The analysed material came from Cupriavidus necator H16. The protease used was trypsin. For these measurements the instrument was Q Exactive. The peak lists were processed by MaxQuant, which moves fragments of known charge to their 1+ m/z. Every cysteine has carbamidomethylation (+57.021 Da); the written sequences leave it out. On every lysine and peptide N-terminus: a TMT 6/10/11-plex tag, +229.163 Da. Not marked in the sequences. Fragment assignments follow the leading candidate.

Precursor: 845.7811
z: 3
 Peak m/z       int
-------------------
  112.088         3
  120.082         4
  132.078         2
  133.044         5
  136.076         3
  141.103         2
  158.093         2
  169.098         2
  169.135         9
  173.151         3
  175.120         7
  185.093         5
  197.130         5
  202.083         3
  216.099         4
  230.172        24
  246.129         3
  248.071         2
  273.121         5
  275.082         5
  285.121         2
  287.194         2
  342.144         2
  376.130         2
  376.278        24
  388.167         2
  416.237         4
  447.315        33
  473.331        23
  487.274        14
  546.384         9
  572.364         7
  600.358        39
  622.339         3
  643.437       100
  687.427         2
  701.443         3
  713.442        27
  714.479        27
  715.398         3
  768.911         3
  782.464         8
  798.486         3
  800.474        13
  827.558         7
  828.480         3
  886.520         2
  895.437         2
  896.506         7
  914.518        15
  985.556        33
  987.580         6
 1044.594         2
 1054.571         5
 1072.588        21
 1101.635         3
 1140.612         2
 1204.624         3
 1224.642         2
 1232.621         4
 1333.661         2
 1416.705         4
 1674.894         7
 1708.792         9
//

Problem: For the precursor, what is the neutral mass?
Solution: Neutral mass: 2534.321 Da; formula: (m/z − 1.00728) × 3.

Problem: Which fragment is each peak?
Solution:
mz,ion
376.278,y1
447.315,y2
546.384,y3
643.437,y4
714.479,y5
827.558,y6
1101.635,y8
287.194,b1
416.237,b2
487.274,b3
600.358,b4
713.442,b5
800.474,b6
914.518,b7
985.556,b8
1072.588,b9
1232.621,b10
1333.661,b11
1708.792,b14
782.464,b6-H2O
896.506,b7-H2O
1054.571,b9-H2O
1416.705,b12-H2O
572.364,a4
886.520,a7
1044.594,a9
1204.624,a10
141.103,int AP-CO
169.098,int AP
169.135,int PV-CO
197.130,int PV
202.083,int SN
216.099,int TN
248.071,int SC
273.121,int SNA
275.082,int NC
376.130,int TNC
388.167,int NCL
133.044,imm C(cam)
230.172,whole tag

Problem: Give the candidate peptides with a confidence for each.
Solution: GEAIISNASCTTNCLAPVAK
Reliability: 99%